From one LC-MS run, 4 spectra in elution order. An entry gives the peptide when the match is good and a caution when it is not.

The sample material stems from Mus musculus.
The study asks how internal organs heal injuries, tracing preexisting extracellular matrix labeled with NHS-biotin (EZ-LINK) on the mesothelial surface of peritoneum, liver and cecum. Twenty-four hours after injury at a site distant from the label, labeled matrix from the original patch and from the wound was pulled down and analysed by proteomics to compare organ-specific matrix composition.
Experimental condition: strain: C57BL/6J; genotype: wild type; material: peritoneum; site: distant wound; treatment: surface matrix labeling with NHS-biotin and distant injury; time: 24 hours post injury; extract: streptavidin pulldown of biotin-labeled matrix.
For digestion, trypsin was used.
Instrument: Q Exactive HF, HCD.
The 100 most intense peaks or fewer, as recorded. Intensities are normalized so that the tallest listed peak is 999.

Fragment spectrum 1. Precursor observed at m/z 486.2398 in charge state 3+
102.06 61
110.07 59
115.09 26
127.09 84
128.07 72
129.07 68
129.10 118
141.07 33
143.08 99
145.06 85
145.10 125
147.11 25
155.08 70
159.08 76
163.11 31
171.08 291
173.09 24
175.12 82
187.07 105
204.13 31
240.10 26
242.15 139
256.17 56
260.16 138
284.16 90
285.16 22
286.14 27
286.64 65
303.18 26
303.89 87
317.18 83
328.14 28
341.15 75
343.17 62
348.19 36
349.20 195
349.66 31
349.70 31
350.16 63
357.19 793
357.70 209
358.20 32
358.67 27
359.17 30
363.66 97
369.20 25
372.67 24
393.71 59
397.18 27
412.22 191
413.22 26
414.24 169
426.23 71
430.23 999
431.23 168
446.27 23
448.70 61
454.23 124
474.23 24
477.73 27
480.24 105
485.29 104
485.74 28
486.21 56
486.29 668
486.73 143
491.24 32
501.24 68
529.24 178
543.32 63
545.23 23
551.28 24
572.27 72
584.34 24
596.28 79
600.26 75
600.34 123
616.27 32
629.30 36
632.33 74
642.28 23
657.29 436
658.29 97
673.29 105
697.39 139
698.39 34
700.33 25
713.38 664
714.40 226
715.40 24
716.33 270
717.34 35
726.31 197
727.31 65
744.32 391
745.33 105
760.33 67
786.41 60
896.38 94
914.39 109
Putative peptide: GERGEAGSP[Oxidation]GIP[Oxidation]GP[Oxidation]K
Match probability: 75%
Alternative assignments: none of these (prob. 25%)
Annotation: 147.11 is y1, 260.16 is y2, 317.18 is y3, 430.23 is y4, 543.32 is y5, 600.34 is y6, 713.38 is y7, 357.19 is y7++, 187.07 is b2, 343.17 is b3, 529.24 is b5, 657.29 is b7, 744.32 is b8, 372.67 is b8++, 914.39 is b10, 129.10 is y1-H2O, 242.15 is y2-H2O, 412.22 is y4-H2O, 726.31 is b8-H2O, 363.66 is b8-H2O++, 896.38 is b10-H2O, 448.70 is b10-H2O++, 159.08 is a2, 501.24 is a5, 629.30 is a7, 716.33 is a8, 480.24 is prec-H2O+++, 129.07 is internal-AG, 143.08 is internal-P[Oxidation]G-CO, 145.06 is internal-GS, 171.08 is internal-P[Oxidation]G, 284.16 is internal-P[Oxidation]GI, 454.23 is internal-P[Oxidation]GIP[Oxidation]G, 102.06 is E immonium, 357.70 is y7++ M+1, 358.20 is y7++ M+2, 413.22 is y4-H2O M+1, 431.23 is y4 M+1, 658.29 is b7 M+1, 717.34 is a8 M+1, 727.31 is b8-H2O M+1, 745.33 is b8 M+1

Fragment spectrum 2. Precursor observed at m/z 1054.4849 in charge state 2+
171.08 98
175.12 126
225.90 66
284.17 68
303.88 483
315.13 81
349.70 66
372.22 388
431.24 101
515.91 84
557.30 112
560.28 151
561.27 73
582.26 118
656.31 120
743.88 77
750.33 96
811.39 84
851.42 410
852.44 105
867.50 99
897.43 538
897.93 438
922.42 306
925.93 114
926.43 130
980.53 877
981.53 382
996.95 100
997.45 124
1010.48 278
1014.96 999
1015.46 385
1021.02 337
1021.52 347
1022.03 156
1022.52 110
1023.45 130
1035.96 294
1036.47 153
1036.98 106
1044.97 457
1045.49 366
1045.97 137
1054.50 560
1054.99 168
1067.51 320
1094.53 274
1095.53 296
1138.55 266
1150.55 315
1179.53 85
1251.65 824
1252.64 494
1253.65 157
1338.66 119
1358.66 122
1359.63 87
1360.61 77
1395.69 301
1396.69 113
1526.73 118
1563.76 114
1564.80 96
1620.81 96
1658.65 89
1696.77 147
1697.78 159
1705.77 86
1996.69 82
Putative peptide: GEAGPP[Oxidation]GP[Oxidation]AGFAGPP[Oxidation]GADGQPGAK
Match probability: 40%
Alternative assignments: none of these (prob. 60%)
Annotation: 372.22 is y4, 557.30 is y6, 1010.48 is y11, 1067.51 is y12, 1138.55 is y13, 1526.73 is y17, 1696.77 is y19, 897.43 is y20++, 925.93 is y21++, 315.13 is b4, 582.26 is b7, 561.27 is y13-NH3++, 1395.69 is y16-H2O, 1023.45 is b12-H2O, 1045.49 is prec-H2O++, 897.93 is y20++ M+1, 926.43 is y21++ M+1, 1396.69 is y16-H2O M+1, 1697.78 is y19 M+1

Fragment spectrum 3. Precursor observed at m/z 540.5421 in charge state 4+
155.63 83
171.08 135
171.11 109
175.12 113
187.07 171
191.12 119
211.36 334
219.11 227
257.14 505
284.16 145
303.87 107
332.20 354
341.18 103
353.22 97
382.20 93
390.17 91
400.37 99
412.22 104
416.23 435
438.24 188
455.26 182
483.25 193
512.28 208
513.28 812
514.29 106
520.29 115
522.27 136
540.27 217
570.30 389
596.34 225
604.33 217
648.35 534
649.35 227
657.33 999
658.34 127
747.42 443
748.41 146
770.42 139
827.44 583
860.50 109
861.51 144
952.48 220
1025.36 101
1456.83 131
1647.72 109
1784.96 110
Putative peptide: GLP[Oxidation]GIAGALGEP[Oxidation]GPLGISGPP[Oxidation]GAR
Match probability: 35%
Alternative assignments: none of these (prob. 65%)
Annotation: 175.12 is y1, 416.23 is y4, 513.28 is y5, 257.14 is y5++, 570.30 is y6, 657.33 is y7, 770.42 is y8, 827.44 is y9, 604.33 is y13++, 171.11 is b2, 284.16 is b3, 341.18 is b4, 171.08 is internal-P[Oxidation]G, 187.07 is internal-GE, 412.22 is internal-P[Oxidation]GIAG, 438.24 is internal-P[Oxidation]GPLG, 658.34 is y7 M+1

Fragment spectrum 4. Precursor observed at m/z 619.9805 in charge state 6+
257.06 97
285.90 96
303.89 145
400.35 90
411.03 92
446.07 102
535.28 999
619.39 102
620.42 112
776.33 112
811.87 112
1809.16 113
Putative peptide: EEGLGAENLRGSGM[Oxidation]IAGESSLAYDEVITISLVTC[Carbamidomethyl]R as its M+1 isotope
Match probability: 55%
Alternative assignments: none of these (prob. 45%)
Annotation: 535.28 is y4